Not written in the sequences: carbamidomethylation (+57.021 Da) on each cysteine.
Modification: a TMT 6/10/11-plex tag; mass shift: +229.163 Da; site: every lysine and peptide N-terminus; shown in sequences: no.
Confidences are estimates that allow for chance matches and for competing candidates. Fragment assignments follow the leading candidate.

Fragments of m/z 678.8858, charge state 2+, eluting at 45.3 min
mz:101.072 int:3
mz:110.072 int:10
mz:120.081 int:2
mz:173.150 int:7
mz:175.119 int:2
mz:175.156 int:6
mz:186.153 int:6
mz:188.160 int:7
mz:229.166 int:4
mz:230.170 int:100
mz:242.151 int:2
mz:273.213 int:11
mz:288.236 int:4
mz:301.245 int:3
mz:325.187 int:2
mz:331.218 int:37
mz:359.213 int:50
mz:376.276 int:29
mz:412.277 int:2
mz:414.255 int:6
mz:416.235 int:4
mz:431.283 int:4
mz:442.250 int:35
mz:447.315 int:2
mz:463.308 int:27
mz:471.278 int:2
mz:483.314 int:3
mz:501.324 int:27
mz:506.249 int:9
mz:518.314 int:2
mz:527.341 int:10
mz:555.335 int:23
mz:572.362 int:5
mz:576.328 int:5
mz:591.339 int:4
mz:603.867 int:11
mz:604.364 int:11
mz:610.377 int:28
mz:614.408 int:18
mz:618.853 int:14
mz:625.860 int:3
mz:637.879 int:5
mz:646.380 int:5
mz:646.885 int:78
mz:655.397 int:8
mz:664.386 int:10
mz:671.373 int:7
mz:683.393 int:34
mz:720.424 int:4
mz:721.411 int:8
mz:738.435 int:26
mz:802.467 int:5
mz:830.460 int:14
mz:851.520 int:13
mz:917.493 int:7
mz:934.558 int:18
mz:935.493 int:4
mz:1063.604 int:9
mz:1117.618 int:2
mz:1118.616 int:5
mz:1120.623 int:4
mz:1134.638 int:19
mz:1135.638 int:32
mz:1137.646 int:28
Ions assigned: 101.072 imm. Q, 120.081 imm. F, 230.170 tag ion, 331.218 a1, 359.213 b1, 376.276 y1, 442.250 b2-CH4SO, 463.308 y2, 506.249 b2, 555.335 b3-CH4SO, 591.339 a3, 610.377 y3, 646.885 parent-CH4SO^2+, 683.393 b4-CH4SO, 720.424 y4-H2O, 721.411 y4-NH3, 738.435 y4, 830.460 b5-CH4SO, 851.520 y5, 917.493 b6-CH4SO, 934.558 y6-CH4SO
Candidate: EM(+15.99)IQFSK
Match confidence: 0.99
Chemical formula: C55[13C]8H103N11[15N]2O17S | Error: +3.4 ppm | Bond coverage: 6 of 6 | From protein: Histone-lysine N-methyltransferase Smyd1 (Smyd1, P97443) | Protein's organism: Mus musculus | Order taken from the database: none

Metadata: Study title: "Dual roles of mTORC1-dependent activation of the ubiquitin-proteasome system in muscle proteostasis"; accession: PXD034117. Taxon: Mus musculus. The sample: material: skeletal muscle. Digested with trypsin. The instrument used was Q Exactive HF.